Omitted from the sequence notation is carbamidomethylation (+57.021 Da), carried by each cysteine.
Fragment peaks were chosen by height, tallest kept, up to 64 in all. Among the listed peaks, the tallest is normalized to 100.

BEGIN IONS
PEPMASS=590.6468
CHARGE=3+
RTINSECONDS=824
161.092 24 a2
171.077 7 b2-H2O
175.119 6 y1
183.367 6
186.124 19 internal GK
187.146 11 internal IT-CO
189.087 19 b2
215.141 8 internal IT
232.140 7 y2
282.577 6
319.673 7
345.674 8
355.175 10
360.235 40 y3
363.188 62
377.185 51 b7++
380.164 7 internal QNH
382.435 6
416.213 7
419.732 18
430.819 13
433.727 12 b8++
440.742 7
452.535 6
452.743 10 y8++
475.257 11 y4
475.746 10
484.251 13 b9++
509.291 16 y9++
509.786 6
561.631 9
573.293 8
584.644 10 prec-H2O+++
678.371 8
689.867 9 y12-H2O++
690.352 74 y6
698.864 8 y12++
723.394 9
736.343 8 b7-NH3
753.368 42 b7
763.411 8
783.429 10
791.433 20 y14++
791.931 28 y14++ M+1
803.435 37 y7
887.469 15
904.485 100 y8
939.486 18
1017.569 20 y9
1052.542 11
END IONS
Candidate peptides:
1. STGKQNHITITNDKGR (99%)
PTMs: none; Precursor mass error: +0.3 ppm; Matched intensity: 70%; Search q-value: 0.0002; Neutral mass: 1768.919 Da; Order not fixed by the main ion series: S1-T2, G3-K4, Q5-H7, T11-N12

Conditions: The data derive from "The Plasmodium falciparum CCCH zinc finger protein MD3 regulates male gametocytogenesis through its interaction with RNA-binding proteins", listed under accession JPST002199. Experimental condition: organism: Plasmodium falciparum. Proteins were digested with trypsin. The fragments were produced by HCD.